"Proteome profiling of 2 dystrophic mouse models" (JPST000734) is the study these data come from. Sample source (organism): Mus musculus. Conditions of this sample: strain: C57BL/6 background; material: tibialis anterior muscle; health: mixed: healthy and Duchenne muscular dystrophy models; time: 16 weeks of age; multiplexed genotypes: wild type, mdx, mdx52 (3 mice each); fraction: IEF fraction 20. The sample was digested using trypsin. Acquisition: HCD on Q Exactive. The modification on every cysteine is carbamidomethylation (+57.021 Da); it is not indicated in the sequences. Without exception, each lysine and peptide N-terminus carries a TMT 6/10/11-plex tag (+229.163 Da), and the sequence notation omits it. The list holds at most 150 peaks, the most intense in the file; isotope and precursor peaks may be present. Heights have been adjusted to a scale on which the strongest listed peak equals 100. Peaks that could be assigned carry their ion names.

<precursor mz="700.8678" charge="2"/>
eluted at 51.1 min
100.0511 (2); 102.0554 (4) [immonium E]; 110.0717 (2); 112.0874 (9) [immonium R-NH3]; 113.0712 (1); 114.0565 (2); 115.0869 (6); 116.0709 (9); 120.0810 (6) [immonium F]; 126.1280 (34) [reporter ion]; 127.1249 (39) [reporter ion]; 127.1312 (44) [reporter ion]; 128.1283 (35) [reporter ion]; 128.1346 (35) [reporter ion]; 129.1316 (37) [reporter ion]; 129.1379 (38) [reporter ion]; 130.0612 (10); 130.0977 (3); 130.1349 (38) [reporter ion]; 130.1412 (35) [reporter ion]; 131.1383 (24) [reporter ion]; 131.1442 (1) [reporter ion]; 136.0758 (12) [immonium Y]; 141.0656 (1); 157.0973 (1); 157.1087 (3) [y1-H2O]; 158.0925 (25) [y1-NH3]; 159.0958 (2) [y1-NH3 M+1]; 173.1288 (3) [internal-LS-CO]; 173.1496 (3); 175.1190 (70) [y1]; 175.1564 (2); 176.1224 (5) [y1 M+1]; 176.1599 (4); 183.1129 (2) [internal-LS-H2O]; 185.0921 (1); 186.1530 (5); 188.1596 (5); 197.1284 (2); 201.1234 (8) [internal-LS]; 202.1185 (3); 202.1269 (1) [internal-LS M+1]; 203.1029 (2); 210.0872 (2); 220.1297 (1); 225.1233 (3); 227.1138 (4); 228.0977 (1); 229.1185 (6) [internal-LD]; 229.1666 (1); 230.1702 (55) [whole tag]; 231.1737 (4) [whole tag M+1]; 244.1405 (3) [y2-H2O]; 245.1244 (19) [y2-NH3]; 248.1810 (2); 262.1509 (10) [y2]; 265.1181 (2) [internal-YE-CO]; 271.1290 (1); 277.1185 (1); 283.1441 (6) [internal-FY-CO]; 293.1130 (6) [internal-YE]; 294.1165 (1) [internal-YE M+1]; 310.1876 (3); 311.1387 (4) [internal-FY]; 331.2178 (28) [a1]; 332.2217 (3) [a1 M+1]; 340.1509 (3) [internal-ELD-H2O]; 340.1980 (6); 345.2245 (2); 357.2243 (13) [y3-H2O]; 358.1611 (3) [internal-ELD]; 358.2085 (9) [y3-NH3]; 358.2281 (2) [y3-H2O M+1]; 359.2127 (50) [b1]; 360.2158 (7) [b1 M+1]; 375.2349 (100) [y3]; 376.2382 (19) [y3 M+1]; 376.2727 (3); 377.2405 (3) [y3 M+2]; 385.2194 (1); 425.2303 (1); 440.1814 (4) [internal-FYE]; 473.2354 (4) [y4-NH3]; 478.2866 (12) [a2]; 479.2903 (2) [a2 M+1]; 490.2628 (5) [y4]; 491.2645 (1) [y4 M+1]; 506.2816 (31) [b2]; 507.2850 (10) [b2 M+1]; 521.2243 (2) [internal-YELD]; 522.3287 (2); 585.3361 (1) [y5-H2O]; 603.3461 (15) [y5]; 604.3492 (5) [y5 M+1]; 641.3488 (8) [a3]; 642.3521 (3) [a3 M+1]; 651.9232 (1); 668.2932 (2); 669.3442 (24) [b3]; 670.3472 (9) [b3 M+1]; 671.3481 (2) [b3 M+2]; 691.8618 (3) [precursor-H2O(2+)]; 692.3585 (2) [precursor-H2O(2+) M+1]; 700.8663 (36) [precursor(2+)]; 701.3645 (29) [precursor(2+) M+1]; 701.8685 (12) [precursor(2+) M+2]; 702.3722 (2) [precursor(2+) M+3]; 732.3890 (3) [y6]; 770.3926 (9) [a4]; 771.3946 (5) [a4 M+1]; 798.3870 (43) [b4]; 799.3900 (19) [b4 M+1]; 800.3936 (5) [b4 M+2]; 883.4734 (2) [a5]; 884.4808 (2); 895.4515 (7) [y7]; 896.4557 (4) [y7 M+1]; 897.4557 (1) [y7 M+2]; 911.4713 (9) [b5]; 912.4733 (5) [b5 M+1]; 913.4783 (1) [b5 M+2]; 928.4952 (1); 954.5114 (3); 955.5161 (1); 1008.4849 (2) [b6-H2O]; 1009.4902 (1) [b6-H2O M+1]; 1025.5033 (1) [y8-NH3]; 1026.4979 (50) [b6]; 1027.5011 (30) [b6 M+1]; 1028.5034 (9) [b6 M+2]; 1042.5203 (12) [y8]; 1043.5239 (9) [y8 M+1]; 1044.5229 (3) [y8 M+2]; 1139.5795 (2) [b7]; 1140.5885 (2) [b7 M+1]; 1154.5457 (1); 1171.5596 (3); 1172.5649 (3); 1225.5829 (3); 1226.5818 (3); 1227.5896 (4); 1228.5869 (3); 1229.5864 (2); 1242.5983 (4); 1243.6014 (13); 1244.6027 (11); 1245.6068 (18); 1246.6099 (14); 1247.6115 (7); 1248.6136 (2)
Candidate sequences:
- EFYELDLSR	99%
Modifications: only the fixed ones; Molecular formula: C61[13C]4H98N13[15N]O20; Precursor mass error: +1.7 ppm; Intensity explained: 87%; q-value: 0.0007; Observed mass: 1399.721 Da; Order taken from the database: none